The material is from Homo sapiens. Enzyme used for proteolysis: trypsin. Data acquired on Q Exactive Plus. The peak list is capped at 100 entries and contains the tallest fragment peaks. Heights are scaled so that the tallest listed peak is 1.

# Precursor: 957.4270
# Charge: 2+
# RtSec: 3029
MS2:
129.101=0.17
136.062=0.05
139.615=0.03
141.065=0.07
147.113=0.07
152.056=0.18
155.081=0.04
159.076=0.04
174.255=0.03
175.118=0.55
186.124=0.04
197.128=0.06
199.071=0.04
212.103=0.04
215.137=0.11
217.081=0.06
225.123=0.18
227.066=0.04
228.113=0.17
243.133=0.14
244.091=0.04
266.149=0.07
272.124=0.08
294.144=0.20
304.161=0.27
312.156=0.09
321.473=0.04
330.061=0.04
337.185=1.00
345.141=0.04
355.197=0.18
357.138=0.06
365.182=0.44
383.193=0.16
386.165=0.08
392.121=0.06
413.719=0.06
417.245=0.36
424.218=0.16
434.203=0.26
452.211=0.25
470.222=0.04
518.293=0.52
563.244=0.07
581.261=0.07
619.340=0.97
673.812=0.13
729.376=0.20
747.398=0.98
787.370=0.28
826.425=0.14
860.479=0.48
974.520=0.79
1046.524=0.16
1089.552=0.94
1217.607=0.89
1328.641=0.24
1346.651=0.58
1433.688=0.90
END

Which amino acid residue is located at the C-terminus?
It is arginine (R).

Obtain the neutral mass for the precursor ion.
From (m/z − 1.00728) × 2 we get 1912.839 Da.

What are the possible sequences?
ELS(ph)ASEQDNLQTTLER, very high, 99%

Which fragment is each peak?
int AS-H2O 141.065, int AS 159.076, y1 175.118, int SE-H2O 199.071, a2 215.137, int SE 217.081, b2-H2O 225.123, b2 243.133, int QD 244.091, y2 304.161, b3-H3PO4 312.156, int SEQ 345.141, b4-H3PO4 383.193, b3-H2O 392.121, y3 417.245, b5-H3PO4 470.222, y4 518.293, y5 619.340, y6 747.398, y14-H3PO4++ 787.370, y7 860.479, y8 974.520, y9 1089.552, y10 1217.607, y11-H2O 1328.641, y11 1346.651, y12 1433.688

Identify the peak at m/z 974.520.
The peak at m/z 974.520 belongs to y8, i.e. the last 8 residues (NLQTTLER), charge 1+.